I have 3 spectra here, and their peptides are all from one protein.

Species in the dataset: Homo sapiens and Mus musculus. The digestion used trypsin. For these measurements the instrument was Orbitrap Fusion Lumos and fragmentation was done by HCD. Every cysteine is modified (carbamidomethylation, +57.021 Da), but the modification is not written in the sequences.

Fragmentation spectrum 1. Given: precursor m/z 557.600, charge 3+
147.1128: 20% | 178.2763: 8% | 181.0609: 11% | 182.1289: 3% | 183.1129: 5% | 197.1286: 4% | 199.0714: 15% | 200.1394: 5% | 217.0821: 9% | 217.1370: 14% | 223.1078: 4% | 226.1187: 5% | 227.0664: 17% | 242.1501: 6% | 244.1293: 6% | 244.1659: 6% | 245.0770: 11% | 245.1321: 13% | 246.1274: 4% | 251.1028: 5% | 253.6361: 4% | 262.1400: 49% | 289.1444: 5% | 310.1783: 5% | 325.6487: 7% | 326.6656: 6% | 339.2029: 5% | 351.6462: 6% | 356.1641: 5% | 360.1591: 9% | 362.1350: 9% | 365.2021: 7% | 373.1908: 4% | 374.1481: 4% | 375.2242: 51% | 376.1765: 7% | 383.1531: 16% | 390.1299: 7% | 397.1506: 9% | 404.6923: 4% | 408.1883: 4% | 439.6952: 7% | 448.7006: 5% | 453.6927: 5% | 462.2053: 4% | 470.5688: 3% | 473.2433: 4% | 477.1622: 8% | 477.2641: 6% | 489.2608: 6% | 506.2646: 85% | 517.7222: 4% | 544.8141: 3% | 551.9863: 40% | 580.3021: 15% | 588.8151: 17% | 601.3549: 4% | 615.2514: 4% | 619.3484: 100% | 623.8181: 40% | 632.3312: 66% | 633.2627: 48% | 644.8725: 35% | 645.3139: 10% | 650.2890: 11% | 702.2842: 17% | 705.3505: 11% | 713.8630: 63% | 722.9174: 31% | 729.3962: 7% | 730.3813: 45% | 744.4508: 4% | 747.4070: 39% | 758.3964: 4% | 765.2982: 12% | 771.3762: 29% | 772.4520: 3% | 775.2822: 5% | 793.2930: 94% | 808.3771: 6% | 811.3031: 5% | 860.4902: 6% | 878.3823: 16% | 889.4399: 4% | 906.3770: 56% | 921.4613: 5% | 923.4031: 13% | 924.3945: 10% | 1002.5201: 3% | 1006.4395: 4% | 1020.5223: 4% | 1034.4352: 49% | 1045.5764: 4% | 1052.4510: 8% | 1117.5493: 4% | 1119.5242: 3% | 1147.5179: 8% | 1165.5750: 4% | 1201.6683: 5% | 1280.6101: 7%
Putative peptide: EDYSRCLQIMLDK
Posterior probability: 99%
Fragment annotation: y1 147.1128, y2 262.1400, y3 375.2242, y4 506.2646, y4^2 253.6361, y5 619.3484, y5^2 310.1783, y6 747.4070, y7 860.4902, y8 1020.5223, y9^2 588.8151, y10^2 632.3312, y11^2 713.8630, y12^2 771.3762, b2 245.0770, b6 811.3031, b7 924.3945, b8 1052.4510, y2-18 244.1293, y6-18 729.3962, y6-17 730.3813, y6-18^2 365.2021, y8-18 1002.5201, y9-17^2 580.3021, y10-17^2 623.8181, y11-17^2 705.3505, b2-18 227.0664, b3-18 390.1299, b4-18 477.1622, b5-18 633.2627, b6-18 793.2930, b6-18^2 397.1506, b7-18 906.3770, b7-18^2 453.6927, b8-18 1034.4352, b8-18^2 517.7222, b9-18 1147.5179, a2 217.0821, int(IM-28) 217.1370, int(YS-28) 223.1078, int(LQ) 242.1501, int(IM) 245.1321, int(YS) 251.1028, int(MLD) 360.1591, int(QIM) 373.1908, int(IMLD) 473.2433

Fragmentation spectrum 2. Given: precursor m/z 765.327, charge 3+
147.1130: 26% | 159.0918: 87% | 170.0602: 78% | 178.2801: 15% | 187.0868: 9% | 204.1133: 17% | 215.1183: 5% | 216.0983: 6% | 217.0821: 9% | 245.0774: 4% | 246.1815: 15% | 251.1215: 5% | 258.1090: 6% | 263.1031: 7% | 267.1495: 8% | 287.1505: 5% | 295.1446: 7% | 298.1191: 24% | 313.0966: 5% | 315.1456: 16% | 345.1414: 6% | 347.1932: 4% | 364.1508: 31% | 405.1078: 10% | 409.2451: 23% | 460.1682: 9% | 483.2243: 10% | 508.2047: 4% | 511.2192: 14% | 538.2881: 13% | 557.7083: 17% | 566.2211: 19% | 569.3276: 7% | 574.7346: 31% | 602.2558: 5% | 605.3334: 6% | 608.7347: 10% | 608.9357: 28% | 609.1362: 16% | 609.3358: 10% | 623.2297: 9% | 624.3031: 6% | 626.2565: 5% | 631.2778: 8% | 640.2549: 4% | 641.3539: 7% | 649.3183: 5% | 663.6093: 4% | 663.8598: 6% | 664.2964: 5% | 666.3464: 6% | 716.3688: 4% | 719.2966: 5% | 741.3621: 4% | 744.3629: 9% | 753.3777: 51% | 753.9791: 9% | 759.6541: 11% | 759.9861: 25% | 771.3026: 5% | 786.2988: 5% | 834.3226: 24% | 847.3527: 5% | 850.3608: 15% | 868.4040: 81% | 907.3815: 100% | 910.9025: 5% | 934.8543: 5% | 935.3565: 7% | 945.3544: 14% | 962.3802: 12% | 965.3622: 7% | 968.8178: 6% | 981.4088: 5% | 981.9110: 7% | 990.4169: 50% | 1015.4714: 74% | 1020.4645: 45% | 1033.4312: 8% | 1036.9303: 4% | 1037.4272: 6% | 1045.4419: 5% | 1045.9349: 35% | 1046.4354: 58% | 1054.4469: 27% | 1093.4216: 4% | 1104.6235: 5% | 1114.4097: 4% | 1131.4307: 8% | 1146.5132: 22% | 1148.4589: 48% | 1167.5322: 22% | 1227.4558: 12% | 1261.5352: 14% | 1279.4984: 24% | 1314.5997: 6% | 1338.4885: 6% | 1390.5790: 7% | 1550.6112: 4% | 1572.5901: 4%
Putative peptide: WQCRICEDMFDSQEYVK
Posterior probability: 99%
Fragment annotation: y1 147.1130, y2 246.1815, y3 409.2451, y4 538.2881, y5 666.3464, y6 753.3777, y7 868.4040, y8 1015.4714, y9 1146.5132, y10 1261.5352, y11 1390.5790, y12 1550.6112, y15^2 990.4169, y16^2 1054.4469, b2 315.1456, b4 631.2778, b5 744.3629, b7 1033.4312, b8 1148.4589, b8^2 574.7346, b9 1279.4984, b9^2 640.2549, b11^2 771.3026, y5-17 649.3183, y15-18^2 981.4088, y15-17^2 981.9110, y16-18^2 1045.4419, y16-17^2 1045.9349, b2-17 298.1191, b8-17 1131.4307, b8-17^2 566.2211, b14-17^2 934.8543, a2 287.1505, a5 716.3688, parent-17^3 759.6541, int(SQ) 216.0983, int(ED-28) 217.0821, int(ED) 245.0774, int(QE) 258.1090, int(FD) 263.1031, int(SQE) 345.1414, int(CED) 405.1078, int(DSQE) 460.1682, int(SQEY) 508.2047, W immonium 159.0918, parent-17^3 isotope 759.9861, b14-17^2 isotope 935.3565, y16-17^2 isotope 1046.4354

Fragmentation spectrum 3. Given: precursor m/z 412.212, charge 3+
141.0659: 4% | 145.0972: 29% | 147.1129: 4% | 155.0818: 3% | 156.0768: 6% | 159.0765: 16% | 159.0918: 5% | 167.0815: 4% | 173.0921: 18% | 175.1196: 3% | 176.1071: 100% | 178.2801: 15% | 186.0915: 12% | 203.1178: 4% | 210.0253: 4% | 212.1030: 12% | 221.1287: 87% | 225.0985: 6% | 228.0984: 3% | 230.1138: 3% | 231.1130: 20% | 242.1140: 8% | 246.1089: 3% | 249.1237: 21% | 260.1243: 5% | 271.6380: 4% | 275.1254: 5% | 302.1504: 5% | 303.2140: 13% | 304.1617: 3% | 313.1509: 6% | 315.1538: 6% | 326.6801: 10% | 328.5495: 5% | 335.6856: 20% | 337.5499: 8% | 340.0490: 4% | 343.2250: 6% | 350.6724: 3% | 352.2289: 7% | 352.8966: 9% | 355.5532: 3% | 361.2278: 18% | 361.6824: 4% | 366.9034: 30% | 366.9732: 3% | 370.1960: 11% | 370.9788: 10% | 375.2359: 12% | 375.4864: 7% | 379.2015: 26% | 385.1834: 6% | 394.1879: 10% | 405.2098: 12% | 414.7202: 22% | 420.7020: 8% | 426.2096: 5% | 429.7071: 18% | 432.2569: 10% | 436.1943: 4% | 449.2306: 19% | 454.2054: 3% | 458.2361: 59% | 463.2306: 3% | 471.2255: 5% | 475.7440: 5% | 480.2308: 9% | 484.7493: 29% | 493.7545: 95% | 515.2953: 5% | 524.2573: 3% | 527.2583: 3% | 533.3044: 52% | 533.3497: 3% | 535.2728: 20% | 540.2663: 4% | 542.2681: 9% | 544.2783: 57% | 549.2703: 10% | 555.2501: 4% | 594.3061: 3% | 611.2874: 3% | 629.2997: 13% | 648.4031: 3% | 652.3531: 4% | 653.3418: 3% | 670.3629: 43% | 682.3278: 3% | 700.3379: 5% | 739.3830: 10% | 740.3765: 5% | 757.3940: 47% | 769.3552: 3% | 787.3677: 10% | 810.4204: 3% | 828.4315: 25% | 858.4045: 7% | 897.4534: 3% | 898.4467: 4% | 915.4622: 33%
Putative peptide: FTASASHTERK
Posterior probability: 99%
Fragment annotation: y1 147.1129, y2 303.2140, y3 432.2569, y4 533.3044, y5 670.3629, y5^2 335.6856, y6 757.3940, y6^2 379.2015, y7 828.4315, y7^2 414.7202, y8 915.4622, y8^2 458.2361, y9^2 493.7545, y10^2 544.2783, b2 249.1237, y4-18 515.2953, y5-18 652.3531, y5-17 653.3418, y5-18^2 326.6801, y6-18 739.3830, y6-18^2 370.1960, y7-18 810.4204, y8-18 897.4534, y8-17 898.4467, y8-18^2 449.2306, y9-18^2 484.7493, y10-18^2 535.2728, b2-18 231.1130, b3-18 302.1504, a2 221.1287, int(AS-18) 141.0659, int(TA-28) 145.0972, int(TA-18) 155.0818, int(AS) 159.0765, int(TA) 173.0921, int(ASA-18) 212.1030, int(SH) 225.0985, int(SAS-18) 228.0984, int(ASA) 230.1138, int(TAS-18) 242.1140, int(SAS) 246.1089, int(TAS) 260.1243, int(HTER) 524.2573

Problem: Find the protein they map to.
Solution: E3 SUMO-protein ligase ZNF451 (ZNF451, Q9Y4E5, Homo sapiens).

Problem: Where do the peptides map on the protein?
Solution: WQCRICEDMFDSQEYVK (606-622), EDYSRCLQIMLDK (736-748), FTASASHTERK (833-843).

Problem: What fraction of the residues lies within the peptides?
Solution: They cover 4% of the protein, 41 of its 1061 residues.